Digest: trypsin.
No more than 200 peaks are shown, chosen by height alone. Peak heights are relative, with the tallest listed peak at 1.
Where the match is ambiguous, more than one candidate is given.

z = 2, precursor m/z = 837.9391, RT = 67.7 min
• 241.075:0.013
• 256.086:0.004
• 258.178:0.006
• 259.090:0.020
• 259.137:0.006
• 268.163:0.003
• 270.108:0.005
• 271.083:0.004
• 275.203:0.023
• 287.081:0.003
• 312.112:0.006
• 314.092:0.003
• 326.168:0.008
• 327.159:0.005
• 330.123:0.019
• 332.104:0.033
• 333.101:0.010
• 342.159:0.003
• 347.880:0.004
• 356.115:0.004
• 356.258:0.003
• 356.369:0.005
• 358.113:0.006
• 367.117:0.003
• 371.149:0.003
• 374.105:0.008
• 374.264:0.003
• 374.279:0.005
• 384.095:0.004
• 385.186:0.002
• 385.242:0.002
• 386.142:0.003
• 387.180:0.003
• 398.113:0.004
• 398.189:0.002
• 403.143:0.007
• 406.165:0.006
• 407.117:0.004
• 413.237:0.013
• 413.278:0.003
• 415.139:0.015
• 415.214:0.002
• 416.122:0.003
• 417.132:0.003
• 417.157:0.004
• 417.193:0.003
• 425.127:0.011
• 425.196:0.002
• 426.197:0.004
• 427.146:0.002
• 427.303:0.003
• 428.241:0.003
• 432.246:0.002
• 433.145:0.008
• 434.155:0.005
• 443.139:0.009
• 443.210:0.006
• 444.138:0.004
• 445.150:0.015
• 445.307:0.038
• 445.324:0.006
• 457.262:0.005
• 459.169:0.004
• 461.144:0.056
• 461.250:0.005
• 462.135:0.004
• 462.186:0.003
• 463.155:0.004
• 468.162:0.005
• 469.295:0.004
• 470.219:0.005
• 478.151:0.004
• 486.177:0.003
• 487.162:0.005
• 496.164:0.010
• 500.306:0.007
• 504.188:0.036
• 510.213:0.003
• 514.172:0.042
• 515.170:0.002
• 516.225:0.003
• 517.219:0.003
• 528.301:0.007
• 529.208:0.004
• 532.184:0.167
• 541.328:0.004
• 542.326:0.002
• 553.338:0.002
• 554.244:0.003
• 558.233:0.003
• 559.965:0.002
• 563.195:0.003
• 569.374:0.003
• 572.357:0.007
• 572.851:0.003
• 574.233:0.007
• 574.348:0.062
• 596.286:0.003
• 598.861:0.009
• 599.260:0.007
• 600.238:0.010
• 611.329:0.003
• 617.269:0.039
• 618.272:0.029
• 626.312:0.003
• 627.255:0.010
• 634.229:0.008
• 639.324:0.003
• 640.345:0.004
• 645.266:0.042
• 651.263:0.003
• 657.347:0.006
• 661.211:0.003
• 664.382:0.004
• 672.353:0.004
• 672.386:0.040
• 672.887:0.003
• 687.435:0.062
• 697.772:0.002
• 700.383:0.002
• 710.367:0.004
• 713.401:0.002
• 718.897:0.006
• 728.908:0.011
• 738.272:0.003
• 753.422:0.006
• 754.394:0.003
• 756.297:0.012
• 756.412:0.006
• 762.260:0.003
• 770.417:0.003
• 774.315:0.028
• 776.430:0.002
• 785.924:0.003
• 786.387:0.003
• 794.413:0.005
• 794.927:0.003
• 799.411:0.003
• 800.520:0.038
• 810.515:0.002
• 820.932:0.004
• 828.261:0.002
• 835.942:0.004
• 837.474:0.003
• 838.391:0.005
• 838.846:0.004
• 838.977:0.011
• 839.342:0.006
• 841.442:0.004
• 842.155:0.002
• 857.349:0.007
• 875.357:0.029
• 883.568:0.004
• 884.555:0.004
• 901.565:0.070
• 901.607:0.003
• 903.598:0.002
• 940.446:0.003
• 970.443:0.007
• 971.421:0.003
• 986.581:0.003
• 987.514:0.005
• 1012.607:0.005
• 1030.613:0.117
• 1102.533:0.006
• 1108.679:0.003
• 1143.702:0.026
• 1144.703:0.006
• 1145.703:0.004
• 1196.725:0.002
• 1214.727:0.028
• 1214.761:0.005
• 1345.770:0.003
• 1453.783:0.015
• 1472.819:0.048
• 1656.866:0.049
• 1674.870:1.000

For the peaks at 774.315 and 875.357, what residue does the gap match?
Observed 101.042, residue mass 101.048, matched to threonine (T).

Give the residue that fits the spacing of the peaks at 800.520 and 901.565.
Subtraction gives 101.045, which matches the residue mass of threonine (T) (101.048).

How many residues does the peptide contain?
15 residues long.

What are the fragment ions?
y2-NH3 = 258.18, int EE = 259.09, y2 = 275.20, b3-H2O = 314.09, b3 = 332.10, y3 = 374.28, int LEAV = 413.24, int AIET = 415.21, b4-H2O = 443.14, int EEAI = 443.21, b4-H2O M+1 = 444.14, int DEEA = 445.15, y4 = 445.31, int IETI = 457.26, b4 = 461.14, a5 = 504.19, b5-H2O = 514.17, b5-H2O M+1 = 515.17, b5 = 532.18, y10²⁺ = 572.36, y5 = 574.35, y11-H2O²⁺ = 598.86, a6 = 617.27, a6 M+1 = 618.27, b6-H2O = 627.26, b6 = 645.27, y12²⁺ = 672.39, y12²⁺ M+1 = 672.89, y6 = 687.44, b7-H2O = 756.30, b7 = 774.32, y14²⁺ = 794.41, y7 = 800.52, b8-H2O = 857.35, b8 = 875.36, y8-H2O = 883.57, y8-NH3 = 884.56, y8 = 901.57, b9-H2O = 970.44, y9-H2O = 1012.61, y9 = 1030.61, y10 = 1143.70, y10 M+1 = 1144.70, y10 M+2 = 1145.70, y11-H2O = 1196.73, y11 = 1214.73, y13 = 1472.82, precursor = 1674.87

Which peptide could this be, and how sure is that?
SDEEAIETILEAVKK
ID confidence: 99%

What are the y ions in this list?
y2, y3, y4, y5, y6, y7, y8, y9, y10, y11, y12, y13 and y14.

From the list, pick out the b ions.
b3, b4, b5, b6, b7 and b8.